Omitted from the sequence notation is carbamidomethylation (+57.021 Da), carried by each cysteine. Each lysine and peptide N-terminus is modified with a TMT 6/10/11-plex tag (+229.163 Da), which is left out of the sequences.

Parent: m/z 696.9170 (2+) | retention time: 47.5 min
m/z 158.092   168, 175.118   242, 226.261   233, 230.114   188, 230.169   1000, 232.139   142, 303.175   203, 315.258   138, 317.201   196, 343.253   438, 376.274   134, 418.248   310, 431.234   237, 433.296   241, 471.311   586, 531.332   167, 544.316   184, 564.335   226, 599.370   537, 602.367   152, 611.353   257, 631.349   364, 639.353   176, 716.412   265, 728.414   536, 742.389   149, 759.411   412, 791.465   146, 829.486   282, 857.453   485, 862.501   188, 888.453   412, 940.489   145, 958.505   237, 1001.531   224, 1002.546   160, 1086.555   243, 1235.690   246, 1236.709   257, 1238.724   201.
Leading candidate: STIANLMGK (confidence 0.99)
Molecular formula: C55[13C]8H111N13[15N]2O17S
Theoretical neutral mass: 1391.8212 Da
Mass error: -1.3 ppm
Explained intensity: 27%
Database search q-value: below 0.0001
Protein: Dystonin (DST, Q03001)
Protein positions: 862-870
Fragment matches:
mz,ion
376.274,y1
433.296,y2
564.335,y3
791.465,y5
862.501,y6
317.201,b1
418.248,b2
531.332,b3
602.367,b4
716.412,b5
230.169,whole tag

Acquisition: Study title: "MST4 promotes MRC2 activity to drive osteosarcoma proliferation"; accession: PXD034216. Sample source (organism): Homo sapiens. Recorded for this sample: strain: SaOS-2; material: osteosarcoma cells; tmt mix: MST4 overexpression and empty vector control, three replicates each. The digestion used trypsin. The peptide ions were fragmented by HCD; the mass spectrometer was Orbitrap Fusion.